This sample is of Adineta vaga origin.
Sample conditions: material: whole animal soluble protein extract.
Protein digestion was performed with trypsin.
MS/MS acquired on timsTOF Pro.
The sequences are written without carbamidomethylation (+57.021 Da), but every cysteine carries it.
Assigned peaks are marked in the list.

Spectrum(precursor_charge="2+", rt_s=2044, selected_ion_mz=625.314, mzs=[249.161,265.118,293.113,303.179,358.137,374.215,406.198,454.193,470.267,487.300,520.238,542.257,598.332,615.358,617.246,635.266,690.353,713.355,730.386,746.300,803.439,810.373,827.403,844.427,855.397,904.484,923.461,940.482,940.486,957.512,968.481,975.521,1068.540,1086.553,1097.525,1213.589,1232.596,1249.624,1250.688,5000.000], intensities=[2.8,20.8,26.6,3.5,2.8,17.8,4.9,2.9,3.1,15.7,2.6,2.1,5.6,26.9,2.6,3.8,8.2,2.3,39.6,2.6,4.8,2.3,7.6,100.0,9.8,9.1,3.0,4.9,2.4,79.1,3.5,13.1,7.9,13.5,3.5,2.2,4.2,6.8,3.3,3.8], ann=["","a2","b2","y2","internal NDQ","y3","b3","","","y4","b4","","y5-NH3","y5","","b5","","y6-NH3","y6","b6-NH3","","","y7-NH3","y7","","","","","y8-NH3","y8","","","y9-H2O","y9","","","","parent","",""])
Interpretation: YEINDQLAQR, 99%
Formula: C53H84N16O19
Theoretical neutral mass: 1248.6099 Da
Matched intensity: 81%
Cleavages seen: 8 of 9
Measured neutral mass: 1248.613 Da
Order not fixed by the main ion series: Q9-R10